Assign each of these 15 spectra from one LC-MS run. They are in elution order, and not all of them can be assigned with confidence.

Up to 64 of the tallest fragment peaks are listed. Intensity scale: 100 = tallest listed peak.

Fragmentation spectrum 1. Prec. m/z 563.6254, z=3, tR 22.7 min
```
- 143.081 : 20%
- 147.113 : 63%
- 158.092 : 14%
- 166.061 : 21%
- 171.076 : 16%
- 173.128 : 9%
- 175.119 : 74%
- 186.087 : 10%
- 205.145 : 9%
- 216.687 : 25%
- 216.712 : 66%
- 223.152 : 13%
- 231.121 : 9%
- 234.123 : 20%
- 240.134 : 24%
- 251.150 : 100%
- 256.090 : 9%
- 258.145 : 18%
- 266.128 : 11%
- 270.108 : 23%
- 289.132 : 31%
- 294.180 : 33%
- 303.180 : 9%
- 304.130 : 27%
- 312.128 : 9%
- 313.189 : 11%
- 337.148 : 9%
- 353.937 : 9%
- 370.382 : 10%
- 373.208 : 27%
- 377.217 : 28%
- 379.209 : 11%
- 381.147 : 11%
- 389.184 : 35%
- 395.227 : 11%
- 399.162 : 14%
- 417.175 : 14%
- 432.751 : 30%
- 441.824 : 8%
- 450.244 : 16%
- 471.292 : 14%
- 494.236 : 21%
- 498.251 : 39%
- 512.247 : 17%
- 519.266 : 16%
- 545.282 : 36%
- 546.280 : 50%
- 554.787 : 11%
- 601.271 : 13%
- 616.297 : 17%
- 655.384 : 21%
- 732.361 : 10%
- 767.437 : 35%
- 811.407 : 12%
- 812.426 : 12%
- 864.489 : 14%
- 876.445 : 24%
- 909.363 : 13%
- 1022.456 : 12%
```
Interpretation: SSHSLPSEPPAQPQVK
How sure: 0.90
Peak labels: 147.11 y1 | 471.29 y4 | 767.44 y7 | 864.49 y8 | 432.75 y8 2+ | 312.13 b3 | 399.16 b4 | 512.25 b5 | 381.15 b4-H2O | 494.24 b5-H2O | 601.27 b12-NH3 2+

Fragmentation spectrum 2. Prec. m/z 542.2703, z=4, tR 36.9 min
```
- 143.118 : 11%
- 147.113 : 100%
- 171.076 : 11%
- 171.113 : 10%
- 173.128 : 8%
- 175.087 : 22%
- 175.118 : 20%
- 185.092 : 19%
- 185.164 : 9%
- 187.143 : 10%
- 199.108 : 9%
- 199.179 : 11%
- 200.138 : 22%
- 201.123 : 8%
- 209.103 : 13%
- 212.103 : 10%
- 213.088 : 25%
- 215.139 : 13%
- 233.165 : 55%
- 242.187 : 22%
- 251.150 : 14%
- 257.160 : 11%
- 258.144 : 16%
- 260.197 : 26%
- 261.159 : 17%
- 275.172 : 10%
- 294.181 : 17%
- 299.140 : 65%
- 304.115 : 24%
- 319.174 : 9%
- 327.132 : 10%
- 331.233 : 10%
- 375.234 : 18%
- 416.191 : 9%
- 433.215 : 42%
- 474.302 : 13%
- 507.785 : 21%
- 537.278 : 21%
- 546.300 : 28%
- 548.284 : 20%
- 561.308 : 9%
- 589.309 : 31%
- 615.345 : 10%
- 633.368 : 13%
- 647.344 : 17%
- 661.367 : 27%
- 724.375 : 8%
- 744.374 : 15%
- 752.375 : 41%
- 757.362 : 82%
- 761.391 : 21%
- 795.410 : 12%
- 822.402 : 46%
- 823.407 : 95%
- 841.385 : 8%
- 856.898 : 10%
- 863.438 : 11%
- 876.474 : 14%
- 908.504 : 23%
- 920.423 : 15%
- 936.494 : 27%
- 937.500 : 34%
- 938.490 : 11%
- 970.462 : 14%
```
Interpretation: not identified

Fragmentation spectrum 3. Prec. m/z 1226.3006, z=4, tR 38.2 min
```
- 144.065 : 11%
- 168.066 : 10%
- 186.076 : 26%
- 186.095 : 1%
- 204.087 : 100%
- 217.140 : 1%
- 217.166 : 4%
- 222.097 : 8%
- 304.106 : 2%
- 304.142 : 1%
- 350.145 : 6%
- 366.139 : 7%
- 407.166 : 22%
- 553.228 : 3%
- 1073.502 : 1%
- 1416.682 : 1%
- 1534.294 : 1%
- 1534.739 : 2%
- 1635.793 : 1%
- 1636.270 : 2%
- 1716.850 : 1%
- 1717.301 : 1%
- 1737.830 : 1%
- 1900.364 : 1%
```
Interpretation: none found

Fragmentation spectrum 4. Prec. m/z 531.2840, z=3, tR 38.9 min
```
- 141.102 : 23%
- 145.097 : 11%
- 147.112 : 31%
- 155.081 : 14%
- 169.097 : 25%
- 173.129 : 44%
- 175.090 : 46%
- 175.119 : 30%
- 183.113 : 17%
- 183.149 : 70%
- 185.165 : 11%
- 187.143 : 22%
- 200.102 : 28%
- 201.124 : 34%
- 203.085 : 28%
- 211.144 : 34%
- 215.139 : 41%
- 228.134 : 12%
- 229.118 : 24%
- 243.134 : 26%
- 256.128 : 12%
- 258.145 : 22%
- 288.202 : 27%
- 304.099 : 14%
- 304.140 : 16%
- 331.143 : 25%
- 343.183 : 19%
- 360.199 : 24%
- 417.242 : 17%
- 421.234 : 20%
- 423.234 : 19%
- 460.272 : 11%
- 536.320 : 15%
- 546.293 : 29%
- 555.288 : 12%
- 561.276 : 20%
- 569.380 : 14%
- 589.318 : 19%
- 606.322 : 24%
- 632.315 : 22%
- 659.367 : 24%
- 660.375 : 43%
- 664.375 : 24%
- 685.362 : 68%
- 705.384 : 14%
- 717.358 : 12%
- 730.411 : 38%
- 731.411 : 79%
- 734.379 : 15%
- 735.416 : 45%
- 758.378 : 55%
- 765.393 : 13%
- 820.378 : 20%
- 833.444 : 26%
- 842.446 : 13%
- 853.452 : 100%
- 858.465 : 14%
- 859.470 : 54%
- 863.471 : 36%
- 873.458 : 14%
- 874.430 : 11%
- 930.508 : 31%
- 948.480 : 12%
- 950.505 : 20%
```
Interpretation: no confident match

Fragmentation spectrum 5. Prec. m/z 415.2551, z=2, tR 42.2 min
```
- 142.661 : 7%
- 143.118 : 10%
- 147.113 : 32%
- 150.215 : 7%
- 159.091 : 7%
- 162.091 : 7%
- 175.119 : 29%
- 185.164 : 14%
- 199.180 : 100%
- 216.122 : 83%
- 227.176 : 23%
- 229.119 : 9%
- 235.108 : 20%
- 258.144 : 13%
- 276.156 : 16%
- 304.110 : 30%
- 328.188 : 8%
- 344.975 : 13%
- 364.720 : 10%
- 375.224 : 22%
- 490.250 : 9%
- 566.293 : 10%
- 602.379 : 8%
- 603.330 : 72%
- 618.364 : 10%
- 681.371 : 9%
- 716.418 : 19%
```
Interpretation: LILDVEK
How sure: 0.95
Peak labels: 147.11 y1 | 276.16 y2 | 375.22 y3 | 490.25 y4 | 603.33 y5 | 716.42 y6 | 227.18 b2 | 258.14 y2-H2O | 199.18 a2 | 229.12 internal LD | 328.19 internal LDV

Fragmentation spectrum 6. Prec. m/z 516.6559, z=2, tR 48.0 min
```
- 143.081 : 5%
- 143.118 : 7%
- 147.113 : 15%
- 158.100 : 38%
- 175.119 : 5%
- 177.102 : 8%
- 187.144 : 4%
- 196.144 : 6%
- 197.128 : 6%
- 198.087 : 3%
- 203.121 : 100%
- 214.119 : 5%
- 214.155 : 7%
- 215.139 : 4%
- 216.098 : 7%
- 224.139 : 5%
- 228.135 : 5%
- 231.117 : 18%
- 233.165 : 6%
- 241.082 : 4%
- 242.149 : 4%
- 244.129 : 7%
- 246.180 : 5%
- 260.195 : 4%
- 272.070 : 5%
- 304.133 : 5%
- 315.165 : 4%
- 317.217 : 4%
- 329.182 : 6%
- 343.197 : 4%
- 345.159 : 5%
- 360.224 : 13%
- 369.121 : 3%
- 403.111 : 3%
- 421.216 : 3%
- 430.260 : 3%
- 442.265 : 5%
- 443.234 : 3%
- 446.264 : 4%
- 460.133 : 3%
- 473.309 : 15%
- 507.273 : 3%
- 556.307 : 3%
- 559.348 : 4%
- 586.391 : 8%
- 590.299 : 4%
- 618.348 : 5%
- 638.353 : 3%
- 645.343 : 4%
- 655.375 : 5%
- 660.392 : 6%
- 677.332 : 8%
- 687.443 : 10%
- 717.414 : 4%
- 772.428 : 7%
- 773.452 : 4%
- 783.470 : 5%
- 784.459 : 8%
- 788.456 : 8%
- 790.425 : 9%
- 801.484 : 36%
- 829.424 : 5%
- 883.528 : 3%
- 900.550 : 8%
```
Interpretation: no reliable match
Seems to contain ions of: MVNTLLNVK/2 at m/z 516.30, with 147.11 y1 | 231.12 b2 | 246.18 y2 | 345.16 b3 | 360.22 y3 | 473.31 y4 | 586.39 y5 | 687.44 y6 | 801.48 y7 | 900.55 y8

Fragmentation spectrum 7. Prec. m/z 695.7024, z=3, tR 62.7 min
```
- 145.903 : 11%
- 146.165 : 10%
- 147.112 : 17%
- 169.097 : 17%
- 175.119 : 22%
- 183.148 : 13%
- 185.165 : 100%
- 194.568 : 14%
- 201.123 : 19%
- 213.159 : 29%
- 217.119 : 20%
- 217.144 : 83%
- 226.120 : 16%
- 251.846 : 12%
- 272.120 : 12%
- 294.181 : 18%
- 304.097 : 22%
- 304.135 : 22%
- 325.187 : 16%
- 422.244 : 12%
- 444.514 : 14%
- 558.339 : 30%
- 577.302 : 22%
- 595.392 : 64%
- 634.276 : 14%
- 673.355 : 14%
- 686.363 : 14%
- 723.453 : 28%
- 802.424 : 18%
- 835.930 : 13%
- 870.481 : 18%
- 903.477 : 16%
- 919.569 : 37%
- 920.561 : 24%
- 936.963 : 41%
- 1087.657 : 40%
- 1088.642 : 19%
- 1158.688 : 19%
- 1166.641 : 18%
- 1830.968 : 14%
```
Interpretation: LVSDTVGQRVDEIDAAIQR
How sure: 0.80
Peak labels: 175.12 y1 | 558.34 y5 | 673.36 y6 | 835.93 y15 2+ | 936.96 y17 2+ | 213.16 b2 | 577.30 b11-NH3 2+ | 185.17 a2

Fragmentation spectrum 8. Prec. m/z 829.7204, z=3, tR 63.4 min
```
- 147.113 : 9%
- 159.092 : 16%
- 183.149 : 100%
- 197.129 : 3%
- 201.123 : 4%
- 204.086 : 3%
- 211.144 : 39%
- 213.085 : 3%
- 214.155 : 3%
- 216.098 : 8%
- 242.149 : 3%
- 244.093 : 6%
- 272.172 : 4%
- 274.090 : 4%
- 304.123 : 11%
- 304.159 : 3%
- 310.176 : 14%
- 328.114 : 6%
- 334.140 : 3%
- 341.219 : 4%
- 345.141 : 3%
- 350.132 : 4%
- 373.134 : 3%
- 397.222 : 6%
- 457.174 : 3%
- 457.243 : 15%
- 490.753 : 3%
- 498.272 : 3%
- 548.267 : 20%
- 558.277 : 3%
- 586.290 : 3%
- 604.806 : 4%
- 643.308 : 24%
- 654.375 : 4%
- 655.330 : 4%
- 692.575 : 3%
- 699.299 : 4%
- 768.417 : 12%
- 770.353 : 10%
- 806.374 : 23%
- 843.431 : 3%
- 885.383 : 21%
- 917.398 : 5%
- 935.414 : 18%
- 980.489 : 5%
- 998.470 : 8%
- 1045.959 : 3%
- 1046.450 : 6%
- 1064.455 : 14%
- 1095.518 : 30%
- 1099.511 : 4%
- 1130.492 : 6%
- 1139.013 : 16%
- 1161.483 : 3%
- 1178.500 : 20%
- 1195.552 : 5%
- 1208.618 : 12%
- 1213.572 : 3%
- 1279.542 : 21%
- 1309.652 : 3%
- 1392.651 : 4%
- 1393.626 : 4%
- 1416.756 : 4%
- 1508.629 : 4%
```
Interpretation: no confident match

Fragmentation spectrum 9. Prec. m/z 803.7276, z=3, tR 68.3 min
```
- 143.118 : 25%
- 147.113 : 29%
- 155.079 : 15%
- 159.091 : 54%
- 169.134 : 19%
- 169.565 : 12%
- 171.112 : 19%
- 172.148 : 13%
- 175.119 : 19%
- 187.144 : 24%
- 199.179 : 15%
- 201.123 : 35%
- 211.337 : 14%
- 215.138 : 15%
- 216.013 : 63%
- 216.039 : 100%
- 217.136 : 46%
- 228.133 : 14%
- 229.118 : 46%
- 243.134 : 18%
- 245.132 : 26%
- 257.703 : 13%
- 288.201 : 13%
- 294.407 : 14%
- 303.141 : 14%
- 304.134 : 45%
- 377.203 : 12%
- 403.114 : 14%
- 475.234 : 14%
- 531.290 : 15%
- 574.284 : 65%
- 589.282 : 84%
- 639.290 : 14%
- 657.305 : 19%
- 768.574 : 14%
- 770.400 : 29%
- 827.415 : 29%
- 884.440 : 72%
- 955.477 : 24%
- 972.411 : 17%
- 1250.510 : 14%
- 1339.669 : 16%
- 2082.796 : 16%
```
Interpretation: AAGGAEEAVAAATPTWAGGPVPGMNR
How sure: 0.90
Peak labels: 175.12 y1 | 574.28 y5 | 770.40 y7 | 827.42 y8 | 884.44 y9 | 955.48 y10 | 1339.67 y13 | 159.09 imm W

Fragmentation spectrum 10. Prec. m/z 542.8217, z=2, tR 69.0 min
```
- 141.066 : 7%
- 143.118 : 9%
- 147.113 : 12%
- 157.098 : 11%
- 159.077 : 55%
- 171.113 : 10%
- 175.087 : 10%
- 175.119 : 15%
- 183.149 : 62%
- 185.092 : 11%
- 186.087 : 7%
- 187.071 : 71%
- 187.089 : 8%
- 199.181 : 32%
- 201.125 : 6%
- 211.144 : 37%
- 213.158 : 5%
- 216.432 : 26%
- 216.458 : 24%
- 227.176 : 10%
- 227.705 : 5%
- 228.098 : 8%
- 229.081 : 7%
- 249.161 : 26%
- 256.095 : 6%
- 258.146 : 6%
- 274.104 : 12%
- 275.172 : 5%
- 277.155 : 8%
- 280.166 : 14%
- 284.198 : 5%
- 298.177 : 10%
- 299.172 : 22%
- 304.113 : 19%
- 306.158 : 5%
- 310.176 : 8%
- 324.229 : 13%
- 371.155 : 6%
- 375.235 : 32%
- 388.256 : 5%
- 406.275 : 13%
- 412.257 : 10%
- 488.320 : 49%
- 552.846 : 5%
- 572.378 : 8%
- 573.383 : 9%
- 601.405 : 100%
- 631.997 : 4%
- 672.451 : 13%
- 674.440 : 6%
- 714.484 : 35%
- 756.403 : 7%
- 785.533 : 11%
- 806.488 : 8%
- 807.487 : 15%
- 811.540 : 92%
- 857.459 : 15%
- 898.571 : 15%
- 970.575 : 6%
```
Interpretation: SPADIVKNLK
How sure: 0.30
Peak labels: 147.11 y1 | 601.41 y5 | 714.48 y6 | 185.09 b2 | 371.16 b4 | 157.10 a2
Probably mixed in: LGQLVALLQK/2 at m/z 541.85, with 171.11 b2 | 275.17 y2 | 299.17 b3 | 388.26 y3 | 412.26 b4 | 572.38 y5

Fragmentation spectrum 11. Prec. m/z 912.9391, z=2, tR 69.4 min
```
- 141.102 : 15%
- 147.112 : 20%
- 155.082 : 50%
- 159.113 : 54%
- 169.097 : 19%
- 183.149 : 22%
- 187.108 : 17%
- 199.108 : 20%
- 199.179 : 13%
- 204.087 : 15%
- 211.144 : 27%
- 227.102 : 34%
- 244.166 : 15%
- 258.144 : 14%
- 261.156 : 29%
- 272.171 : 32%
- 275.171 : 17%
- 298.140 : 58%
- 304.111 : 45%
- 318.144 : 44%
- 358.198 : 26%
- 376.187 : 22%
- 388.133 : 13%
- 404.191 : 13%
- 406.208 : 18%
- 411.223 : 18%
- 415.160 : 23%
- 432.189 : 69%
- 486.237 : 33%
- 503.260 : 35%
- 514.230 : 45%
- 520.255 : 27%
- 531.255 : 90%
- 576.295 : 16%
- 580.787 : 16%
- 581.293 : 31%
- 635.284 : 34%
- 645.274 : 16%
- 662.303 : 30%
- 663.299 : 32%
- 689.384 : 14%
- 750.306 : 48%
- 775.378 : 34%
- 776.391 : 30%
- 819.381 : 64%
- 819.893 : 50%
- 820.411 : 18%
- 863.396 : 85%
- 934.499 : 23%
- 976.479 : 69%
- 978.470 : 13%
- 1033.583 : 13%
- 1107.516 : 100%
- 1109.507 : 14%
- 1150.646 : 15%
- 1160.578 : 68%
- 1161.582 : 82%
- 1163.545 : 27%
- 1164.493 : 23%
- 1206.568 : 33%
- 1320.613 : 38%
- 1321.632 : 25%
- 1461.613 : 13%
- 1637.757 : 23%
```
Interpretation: no confident match

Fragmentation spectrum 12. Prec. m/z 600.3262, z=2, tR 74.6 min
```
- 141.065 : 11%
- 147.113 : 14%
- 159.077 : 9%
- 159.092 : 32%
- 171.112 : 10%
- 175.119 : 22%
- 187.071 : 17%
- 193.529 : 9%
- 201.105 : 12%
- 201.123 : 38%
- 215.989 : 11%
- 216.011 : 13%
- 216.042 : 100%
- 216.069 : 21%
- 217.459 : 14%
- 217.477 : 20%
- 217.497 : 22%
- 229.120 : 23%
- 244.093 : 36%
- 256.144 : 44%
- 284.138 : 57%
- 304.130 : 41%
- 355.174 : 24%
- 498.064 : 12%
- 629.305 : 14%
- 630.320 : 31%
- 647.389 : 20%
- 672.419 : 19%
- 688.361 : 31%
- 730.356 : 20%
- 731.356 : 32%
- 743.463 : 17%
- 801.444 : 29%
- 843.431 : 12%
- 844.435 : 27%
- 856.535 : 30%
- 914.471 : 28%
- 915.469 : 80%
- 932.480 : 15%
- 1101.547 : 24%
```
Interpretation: LGPMLDVLADR
How sure: 0.90
Peak labels: 175.12 y1 | 688.36 y6 | 801.44 y7 | 932.48 y8 | 171.11 b2 | 914.47 y8-H2O

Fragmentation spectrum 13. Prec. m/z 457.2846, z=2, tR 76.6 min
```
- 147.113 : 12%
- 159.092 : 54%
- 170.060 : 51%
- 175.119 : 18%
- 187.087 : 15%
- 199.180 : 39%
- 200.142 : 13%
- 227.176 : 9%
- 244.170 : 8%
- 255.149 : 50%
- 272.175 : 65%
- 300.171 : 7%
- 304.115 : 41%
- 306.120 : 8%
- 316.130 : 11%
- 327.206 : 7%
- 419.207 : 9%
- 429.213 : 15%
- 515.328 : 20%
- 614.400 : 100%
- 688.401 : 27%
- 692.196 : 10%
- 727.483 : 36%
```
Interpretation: WIVNLIR
How sure: 0.85
Peak labels: 175.12 y1 | 515.33 y4 | 614.40 y5 | 727.48 y6 | 300.17 b2 | 272.18 a2 | 199.18 internal LI-CO | 227.18 internal LI | 327.21 internal IVN | 159.09 imm W

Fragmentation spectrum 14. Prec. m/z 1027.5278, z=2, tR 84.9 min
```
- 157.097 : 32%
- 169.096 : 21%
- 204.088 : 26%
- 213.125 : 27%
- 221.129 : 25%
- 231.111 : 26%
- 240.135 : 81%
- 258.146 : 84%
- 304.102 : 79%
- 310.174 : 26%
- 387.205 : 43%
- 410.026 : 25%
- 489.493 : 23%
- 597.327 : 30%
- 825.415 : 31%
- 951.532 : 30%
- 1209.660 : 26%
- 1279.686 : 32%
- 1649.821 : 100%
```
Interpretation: GVTFPSGEAQEQLISSLYK
How sure: 0.90
Peak labels: 310.17 y2 | 597.33 y5 | 951.53 y8 | 1279.69 y11 | 1649.82 y15 | 825.42 y15 2+ | 157.10 b2 | 258.15 b3 | 240.14 b3-H2O | 387.21 b4-H2O

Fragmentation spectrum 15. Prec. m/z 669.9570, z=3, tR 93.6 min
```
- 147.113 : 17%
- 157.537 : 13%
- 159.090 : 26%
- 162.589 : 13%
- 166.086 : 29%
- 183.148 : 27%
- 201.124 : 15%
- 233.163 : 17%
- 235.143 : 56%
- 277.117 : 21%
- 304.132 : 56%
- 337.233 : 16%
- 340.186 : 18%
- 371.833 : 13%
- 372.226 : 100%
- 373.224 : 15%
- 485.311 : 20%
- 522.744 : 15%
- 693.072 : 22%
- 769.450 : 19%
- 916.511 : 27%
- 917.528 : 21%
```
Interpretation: no peptide assigned

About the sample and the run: Sample species: Bos taurus. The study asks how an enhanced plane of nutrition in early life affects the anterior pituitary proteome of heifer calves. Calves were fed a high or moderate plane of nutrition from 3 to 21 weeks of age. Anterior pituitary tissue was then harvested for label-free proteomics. Frozen pituitary tissue was bead-homogenised and the protein extracted, then digested with the PreOmics iST kit. Label-free LC-MS/MS used an M-Class UPLC coupled to a Q Exactive HF-X in random order. Proteins were quantified with MaxQuant. Experimental condition: material: anterior pituitary; time: 21 weeks of age. Digestion: trypsin. The technique used to fragment the peptides was HCD.